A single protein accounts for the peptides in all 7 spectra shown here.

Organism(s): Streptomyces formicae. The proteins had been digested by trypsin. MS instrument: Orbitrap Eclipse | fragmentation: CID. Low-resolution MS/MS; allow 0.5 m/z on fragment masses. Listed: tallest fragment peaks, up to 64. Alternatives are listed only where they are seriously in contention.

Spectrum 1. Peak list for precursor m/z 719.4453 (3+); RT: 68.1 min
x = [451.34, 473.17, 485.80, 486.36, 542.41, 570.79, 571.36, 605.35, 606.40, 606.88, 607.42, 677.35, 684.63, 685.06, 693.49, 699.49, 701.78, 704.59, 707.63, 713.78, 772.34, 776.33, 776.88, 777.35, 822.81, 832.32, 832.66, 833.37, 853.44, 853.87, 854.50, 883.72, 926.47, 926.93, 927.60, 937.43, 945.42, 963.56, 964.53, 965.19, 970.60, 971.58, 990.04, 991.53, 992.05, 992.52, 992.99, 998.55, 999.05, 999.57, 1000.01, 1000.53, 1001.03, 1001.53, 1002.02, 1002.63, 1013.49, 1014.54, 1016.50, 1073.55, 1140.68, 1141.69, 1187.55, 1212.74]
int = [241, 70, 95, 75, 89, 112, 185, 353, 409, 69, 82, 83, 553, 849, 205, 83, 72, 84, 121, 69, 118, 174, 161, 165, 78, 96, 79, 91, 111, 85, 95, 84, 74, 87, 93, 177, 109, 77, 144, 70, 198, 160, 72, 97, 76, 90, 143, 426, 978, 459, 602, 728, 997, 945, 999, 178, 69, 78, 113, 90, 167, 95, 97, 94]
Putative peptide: [TMTpro]-GAGDLNIAGISK[TMTpro]K[TMTpro]
Confidence: 0.99
Next best: none close
Peak labels:
451.34 → y1
485.80 → y3++
542.41 → y4++
605.35 → b4
606.40 → y6++
776.88 → y9++
832.32 → b6
853.44 → b12++ or y11-H2O++
883.72 → y2
945.42 → b7
970.60 → y3
1016.50 → b8
1073.55 → b9
1140.68 → y5
1141.69 → y5 13C

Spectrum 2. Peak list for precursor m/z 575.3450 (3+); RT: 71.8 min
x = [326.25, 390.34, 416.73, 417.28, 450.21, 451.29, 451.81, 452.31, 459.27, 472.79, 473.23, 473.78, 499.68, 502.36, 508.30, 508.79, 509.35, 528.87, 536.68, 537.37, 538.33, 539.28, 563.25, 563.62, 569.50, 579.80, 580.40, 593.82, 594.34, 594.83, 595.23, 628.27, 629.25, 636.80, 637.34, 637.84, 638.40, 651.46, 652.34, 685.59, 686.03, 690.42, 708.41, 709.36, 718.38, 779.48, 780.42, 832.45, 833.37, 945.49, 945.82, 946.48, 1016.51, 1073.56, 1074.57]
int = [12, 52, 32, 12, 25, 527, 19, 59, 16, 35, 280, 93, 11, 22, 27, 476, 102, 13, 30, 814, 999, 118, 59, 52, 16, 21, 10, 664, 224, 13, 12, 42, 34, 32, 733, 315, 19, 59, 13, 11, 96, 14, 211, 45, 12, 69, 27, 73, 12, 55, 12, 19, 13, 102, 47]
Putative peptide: [TMTpro]-GAGDLNIAGISK[TMTpro]
Confidence: 0.99
Next best: none close
Peak labels:
390.34 → y5++
416.73 → b6++
451.29 → y1
473.23 → b7++
508.79 → b8++
537.37 → b9++
538.33 → y2
539.28 → y2 13C
593.82 → b10++
637.34 → b11++
651.46 → y3
652.34 → y3 13C
708.41 → y4
709.36 → y4 13C
779.48 → y5
780.42 → y5 13C
832.45 → b6
833.37 → b6 13C
945.49 → b7
1016.51 → b8
1073.56 → b9
1074.57 → b9 13C

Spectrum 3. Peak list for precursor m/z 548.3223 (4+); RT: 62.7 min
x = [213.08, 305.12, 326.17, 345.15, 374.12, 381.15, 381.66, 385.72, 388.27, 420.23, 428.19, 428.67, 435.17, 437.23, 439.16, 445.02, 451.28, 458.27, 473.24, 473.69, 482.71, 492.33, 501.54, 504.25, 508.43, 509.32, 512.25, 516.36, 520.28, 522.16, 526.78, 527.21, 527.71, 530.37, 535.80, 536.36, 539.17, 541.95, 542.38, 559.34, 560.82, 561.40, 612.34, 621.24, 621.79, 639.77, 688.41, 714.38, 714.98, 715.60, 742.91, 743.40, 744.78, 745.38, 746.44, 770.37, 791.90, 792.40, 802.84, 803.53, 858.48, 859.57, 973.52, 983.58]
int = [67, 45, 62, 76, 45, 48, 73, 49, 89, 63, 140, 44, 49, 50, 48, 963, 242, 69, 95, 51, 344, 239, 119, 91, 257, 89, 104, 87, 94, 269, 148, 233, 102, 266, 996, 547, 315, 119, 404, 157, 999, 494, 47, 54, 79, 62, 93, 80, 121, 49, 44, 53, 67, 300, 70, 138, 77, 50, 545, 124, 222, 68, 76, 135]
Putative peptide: [TMTpro]-RPVVINHPDLGETIAVR
Confidence: 0.98
Next best: none close
Peak labels:
345.15 → y3
445.02 → b9+++
458.27 → y4
482.71 → b10+++
492.33 → b6++
512.25 → y14+++
526.78 → y10-H2O++
530.37 → a2
535.80 → y10++
559.34 → y5
560.82 → b7++
688.41 → y6
745.38 → y7
746.44 → y7 13C
858.48 → y8
859.57 → y8 13C
973.52 → y9
983.58 → b6

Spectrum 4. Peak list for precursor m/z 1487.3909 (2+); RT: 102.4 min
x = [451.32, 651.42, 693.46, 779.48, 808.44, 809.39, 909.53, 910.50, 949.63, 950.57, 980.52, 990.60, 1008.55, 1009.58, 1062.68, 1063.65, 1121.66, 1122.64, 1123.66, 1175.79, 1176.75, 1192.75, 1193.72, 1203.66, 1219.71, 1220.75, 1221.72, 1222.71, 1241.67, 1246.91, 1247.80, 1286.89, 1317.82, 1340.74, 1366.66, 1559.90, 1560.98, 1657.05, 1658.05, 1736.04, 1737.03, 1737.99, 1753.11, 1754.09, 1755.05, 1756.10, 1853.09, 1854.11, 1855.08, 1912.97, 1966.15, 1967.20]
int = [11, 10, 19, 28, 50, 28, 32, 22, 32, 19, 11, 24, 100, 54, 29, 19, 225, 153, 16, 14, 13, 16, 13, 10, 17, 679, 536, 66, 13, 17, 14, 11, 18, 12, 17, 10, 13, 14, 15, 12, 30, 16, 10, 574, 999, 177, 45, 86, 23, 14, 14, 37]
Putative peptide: [TMTpro]-GALFDTVIVPPNQAAILGIGATVK[TMTpro]
Confidence: 0.99
Next best: none close
Peak labels:
451.32 → y1
651.42 → y3
693.46 → b4
779.48 → y5
808.44 → b5
809.39 → b5 13C
909.53 → b6
910.50 → b6 13C
949.63 → y7
950.57 → y7 13C
990.60 → b7-H2O
1008.55 → b7
1009.58 → b7 13C
1062.68 → y8
1063.65 → y8 13C
1121.66 → b8
1122.64 → b8 13C
1175.79 → y9
1220.75 → b9
1221.72 → b9 13C
1737.03 → y15-NH3
1737.99 → y15-NH3 13C
1754.09 → y15
1853.09 → y16

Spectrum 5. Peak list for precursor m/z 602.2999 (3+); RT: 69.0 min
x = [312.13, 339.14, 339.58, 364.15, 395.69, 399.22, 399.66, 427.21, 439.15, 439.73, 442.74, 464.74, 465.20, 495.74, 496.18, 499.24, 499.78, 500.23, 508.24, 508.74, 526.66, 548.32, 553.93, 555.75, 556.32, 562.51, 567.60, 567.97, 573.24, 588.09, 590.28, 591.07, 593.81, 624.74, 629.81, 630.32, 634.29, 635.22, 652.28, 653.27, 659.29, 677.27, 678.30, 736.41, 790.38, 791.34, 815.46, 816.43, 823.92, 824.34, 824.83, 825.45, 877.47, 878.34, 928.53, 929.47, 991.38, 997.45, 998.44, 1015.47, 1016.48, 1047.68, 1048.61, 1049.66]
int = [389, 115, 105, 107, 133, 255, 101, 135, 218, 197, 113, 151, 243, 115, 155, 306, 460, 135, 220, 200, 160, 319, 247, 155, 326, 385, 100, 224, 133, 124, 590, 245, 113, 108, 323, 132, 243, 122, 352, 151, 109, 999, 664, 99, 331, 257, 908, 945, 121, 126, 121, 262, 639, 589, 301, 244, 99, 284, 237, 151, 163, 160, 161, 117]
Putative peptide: [TMTpro]-DMTYLSLSYDHR
Confidence: 0.99
Next best: none close
Peak labels:
312.13 → y2
339.14 → y5++
395.69 → y6++
427.21 → y3
439.15 → y7++
495.74 → y8++
499.24 → b6-H2O++
508.24 → b6++
573.24 → y4-NH3
590.28 → y4
634.29 → b3-H2O
635.22 → b3-H2O 13C
652.28 → b3
653.27 → b3 13C
659.29 → y5-H2O
677.27 → y5
790.38 → y6
815.46 → b4
877.47 → y7
928.53 → b5
1015.47 → b6

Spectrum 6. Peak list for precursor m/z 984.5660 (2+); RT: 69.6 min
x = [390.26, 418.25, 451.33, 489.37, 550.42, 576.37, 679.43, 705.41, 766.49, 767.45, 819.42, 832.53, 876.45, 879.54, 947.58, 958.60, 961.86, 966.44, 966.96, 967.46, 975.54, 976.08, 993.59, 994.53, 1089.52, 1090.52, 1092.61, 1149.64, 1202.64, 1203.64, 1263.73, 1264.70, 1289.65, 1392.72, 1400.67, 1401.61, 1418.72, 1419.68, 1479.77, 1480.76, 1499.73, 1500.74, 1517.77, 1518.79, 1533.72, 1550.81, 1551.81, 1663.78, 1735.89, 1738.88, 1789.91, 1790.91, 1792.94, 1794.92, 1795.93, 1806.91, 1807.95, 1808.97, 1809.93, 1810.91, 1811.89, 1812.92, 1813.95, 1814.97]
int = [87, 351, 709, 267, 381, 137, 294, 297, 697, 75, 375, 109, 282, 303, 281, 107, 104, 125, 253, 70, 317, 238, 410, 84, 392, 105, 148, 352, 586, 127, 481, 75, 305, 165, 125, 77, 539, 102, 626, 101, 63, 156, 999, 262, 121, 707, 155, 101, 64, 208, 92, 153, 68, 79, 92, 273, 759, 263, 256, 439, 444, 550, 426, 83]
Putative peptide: [TMTpro]-LASENGVNLSEVK[TMTpro]
Confidence: 0.99
Next best: none close
Peak labels:
390.26 → a1
418.25 → b1
451.33 → y1
489.37 → b2
550.42 → y2
576.37 → b3
679.43 → y3
705.41 → b4
766.49 → y4
767.45 → y4 13C
819.42 → b5
876.45 → b6
879.54 → y5
993.59 → y6
994.53 → y6 13C
1089.52 → b8
1090.52 → b8 13C
1092.61 → y7
1149.64 → y8
1202.64 → b9
1203.64 → b9 13C
1263.73 → y9
1264.70 → y9 13C
1289.65 → b10
1392.72 → y10
1400.67 → b11-H2O
1418.72 → b11
1419.68 → b11 13C
1479.77 → y11
1480.76 → y11 13C
1499.73 → b12-H2O
1500.74 → b12-NH3
1517.77 → b12
1518.79 → b12 13C
1533.72 → y12-NH3
1550.81 → y12
1551.81 → y12 13C

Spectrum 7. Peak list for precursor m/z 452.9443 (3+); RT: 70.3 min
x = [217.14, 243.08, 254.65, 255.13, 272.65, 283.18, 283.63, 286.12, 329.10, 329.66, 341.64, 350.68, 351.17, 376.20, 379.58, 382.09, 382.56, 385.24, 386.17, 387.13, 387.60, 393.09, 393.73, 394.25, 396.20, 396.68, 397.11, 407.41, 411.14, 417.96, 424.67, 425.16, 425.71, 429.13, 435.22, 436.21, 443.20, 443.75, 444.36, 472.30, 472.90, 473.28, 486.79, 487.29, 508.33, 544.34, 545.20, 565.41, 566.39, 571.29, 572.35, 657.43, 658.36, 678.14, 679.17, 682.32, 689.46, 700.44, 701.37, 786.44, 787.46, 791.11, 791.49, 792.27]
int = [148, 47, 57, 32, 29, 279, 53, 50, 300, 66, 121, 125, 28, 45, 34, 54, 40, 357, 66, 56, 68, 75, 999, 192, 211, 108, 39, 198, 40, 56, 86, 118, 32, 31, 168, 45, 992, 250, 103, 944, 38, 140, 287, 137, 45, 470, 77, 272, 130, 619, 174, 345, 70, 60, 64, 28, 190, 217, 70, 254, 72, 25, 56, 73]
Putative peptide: [TMTpro]-APALEVSPLR
Confidence: 0.99
Next best: none close
Peak labels:
341.64 → y6-H2O++
350.68 → y6++
376.20 → b1
385.24 → y3
386.17 → y3 13C
393.73 → b5++
407.41 → y7++
443.75 → b6++
472.30 → y4
486.79 → b7++
544.34 → b3
545.20 → b3 13C
571.29 → y5
572.35 → y5 13C
657.43 → b4
658.36 → b4 13C
700.44 → y6
701.37 → y6 13C
786.44 → b5
787.46 → b5 13C

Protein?
Dihydrolipoamide acetyltransferase component of pyruvate dehydrogenase complex (KY5_2166, A0A291Q6W9).

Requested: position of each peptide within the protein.
LASENGVNLSEVK (294-306), APALEVSPLR (343-352), GAGDLNIAGISK (465-476), GAGDLNIAGISKK (465-477), GALFDTVIVPPNQAAILGIGATVK (509-532), RPVVINHPDLGETIAVR (533-549), DMTYLSLSYDHR (550-561).

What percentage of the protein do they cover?
Sequence coverage is 15% (89 of 590 residues).